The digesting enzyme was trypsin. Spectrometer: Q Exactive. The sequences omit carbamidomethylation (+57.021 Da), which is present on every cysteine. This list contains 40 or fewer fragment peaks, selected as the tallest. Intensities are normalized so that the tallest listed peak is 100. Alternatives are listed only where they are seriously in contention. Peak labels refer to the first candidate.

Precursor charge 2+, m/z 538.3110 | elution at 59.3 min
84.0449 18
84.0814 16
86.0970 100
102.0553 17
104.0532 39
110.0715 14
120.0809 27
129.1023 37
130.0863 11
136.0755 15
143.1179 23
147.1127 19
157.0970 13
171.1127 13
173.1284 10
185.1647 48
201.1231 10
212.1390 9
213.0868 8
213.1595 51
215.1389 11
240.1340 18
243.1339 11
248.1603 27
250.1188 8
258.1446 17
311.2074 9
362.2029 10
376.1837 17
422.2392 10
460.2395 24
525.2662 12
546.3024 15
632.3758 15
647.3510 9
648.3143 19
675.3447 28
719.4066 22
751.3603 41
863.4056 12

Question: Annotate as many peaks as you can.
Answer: Q-NH3 immonium = 84.0449, K-NH3 immonium = 84.0814, L/I immonium = 86.0970, F immonium = 120.0809, a2 = 129.1023, y1-NH3 = 130.0863, y1 = 147.1127, b2 = 157.0970, b3-H2O = 240.1340, b3 = 258.1446, y3 = 422.2392, y5 = 632.3758, y6 = 719.4066

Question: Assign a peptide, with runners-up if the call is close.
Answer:
1) VGTVSPLFQK | confident

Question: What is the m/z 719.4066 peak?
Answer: mz=719.4066; ion=y6; description=the last 6 residues (SPLFQK), charge 1+

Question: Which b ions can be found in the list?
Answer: b2 and b3.

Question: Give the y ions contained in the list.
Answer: y1, y3, y5 and y6.

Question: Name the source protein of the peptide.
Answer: Methionine--tRNA ligase, cytoplasmic (mars1, A0A8C4E8Q1), residues 801 to 810; number of other genes with the same peptide: 1.